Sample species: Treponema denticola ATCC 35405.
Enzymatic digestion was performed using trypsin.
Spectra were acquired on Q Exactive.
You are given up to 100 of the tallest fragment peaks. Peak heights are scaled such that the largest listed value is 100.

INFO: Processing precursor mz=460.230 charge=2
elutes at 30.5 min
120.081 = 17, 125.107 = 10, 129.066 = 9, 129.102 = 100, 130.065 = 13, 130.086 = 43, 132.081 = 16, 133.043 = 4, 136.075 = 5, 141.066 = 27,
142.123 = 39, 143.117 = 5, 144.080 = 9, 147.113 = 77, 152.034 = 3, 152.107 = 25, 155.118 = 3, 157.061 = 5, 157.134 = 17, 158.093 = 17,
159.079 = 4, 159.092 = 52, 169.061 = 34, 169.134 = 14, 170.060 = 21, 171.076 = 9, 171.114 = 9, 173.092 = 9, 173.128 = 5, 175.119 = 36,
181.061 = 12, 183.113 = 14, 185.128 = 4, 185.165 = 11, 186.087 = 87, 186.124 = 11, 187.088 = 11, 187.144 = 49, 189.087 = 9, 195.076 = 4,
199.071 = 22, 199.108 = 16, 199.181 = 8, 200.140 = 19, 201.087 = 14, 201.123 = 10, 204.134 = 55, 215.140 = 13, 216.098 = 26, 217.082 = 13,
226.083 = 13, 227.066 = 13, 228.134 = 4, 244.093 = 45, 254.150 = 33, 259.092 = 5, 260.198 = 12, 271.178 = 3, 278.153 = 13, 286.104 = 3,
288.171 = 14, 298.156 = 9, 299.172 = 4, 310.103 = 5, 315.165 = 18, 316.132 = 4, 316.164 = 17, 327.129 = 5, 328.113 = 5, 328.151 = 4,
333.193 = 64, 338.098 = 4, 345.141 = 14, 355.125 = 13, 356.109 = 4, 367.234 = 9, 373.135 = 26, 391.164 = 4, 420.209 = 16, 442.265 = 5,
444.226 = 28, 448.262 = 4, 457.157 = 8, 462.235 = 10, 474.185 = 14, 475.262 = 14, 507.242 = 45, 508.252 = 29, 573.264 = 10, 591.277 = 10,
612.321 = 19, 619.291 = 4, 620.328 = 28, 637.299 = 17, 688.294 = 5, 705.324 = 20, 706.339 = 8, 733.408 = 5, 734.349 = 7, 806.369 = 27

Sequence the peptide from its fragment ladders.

A precursor at m/z 460.230 with charge 2+ means a neutral mass of 918.445 Da.

For the y series, read from the C-terminus and start from water plus a proton (19.018):
y1 147.113: +128.095 = K
y2 333.193: +186.080 = W
y3 462.235: +129.042 = E
y4 591.277: +129.042 = E
y5 705.324: +114.047 = N
y6 806.369: +101.045 = T
Remainder from the last y ion to MH+: 113.08 = L/I

The peptide LTNEEWK is the match, with a theoretical mass of 918.445 Da. Caveat: nothing in these steps tells L from I.

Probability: 99%
Annotated peaks: 129.102 -> y1-H2O, 147.113 -> y1, 333.193 -> y2, 159.092 -> immonium W, 187.144 -> a2, 130.086 -> y1-NH3, 444.226 -> y3-H2O, 806.369 -> y6, 373.135 -> int. NEE, 705.324 -> y5, 316.164 -> y2-NH3, 345.141 -> int. TNE, 474.185 -> int. TNEE, 215.140 -> b2, 355.125 -> int. NEE-H2O, 462.235 -> y3, 573.264 -> y4-H2O, 591.277 -> y4, 688.294 -> y5-NH3, 327.129 -> int. TNE-H2O